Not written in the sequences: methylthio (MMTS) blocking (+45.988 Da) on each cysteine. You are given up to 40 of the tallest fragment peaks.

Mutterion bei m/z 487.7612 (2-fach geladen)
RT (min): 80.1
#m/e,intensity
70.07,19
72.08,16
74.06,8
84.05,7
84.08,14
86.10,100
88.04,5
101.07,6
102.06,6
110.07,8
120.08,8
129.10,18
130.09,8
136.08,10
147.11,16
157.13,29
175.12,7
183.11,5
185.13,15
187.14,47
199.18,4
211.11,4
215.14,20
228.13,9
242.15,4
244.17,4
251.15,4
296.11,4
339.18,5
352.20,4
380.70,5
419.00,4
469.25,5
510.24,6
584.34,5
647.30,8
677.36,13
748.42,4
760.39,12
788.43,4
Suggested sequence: TLLHTLCK (0.99)
Molecular formula: C42H75N11O11S2
Monoisotopic mass: 973.5089 Da
Intensity explained: 59%
Bond coverage: 5 of 7
From protein: Cytoskeleton-associated protein 5 (CKAP5, Q14008)
Residues: 1762-1769
Precursor neutral mass: 973.508 Da
Residues the ladder does not order: T1-L2, T5-L6
Explained peaks: 147.11 is y1, 296.11 is y2, 510.24 is y4, 647.30 is y5, 760.39 is y6, 380.70 is y6 2+, 215.14 is b2, 129.10 is y1-H2O, 130.09 is y1-NH3, 74.06 is a1, 187.14 is a2, 251.15 is internal LH, 352.20 is internal LHT, 84.08 is imm(K-NH3), 86.10 is imm(L/I), 110.07 is imm(H)

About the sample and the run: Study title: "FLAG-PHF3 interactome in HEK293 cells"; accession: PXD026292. Sample species: Homo sapiens. The study identifies PHF3 as a reader of the phosphorylated RNA polymerase II C-terminal domain and a regulator of transcription and mRNA stability. This dataset maps the PHF3 interactome: FLAG-tagged PHF3 was transiently expressed in HEK293T cells and immunoprecipitated with anti-FLAG beads, with empty-vector immunoprecipitations as controls, across several independent experiments. The sample: strain: HEK293T; material: cells (anti-FLAG immunoprecipitate); time: 48 h after transfection. Cleaved with trypsin. Spectra were recorded on Q Exactive using HCD fragmentation.